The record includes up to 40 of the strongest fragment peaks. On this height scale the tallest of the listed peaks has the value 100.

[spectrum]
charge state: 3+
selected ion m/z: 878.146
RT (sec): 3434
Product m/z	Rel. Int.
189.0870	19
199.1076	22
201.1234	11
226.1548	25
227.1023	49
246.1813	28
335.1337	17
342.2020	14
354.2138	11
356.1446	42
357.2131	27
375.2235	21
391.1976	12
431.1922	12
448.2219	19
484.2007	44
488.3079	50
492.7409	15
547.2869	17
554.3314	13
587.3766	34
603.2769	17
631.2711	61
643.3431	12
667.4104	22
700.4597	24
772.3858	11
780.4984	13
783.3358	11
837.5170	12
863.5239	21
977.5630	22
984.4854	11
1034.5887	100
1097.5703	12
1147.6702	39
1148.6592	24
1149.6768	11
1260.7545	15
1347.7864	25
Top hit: STPEEQFPKQISLLGNYLVIEVK
Assignment confidence: 99%
Other possibilities: none close
PTMs: none
Molecular formula: C121H194N28O37
Calculated mass: 2631.4160 Da
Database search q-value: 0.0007
Explained peaks:
mz,ion
189.0870,b2
199.1076,int(TP)
201.1234,int(IS)
226.1548,int(PK)
227.1023,int(PE)
246.1813,y2
335.1337,int(GNY)
342.2020,int(VIE)
354.2138,int(PKQ)
356.1446,int(PEE)
357.2131,y3-H2O
375.2235,y3
391.1976,int(NYL)
448.2219,int(LGNY)
484.2007,int(PEEQ)
488.3079,y4
554.3314,int(PKQIS)
587.3766,y5
631.2711,int(PEEQF)
667.4104,int(PKQISL)
700.4597,y6
863.5239,y7
977.5630,y8
1034.5887,y9
1147.6702,y10
1260.7545,y11
1347.7864,y12

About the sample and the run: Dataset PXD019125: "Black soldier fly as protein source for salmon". Species of origin: Salmo salar. enzyme=trypsin. Spectra were acquired by HCD fragmentation; the instrument was Q Exactive.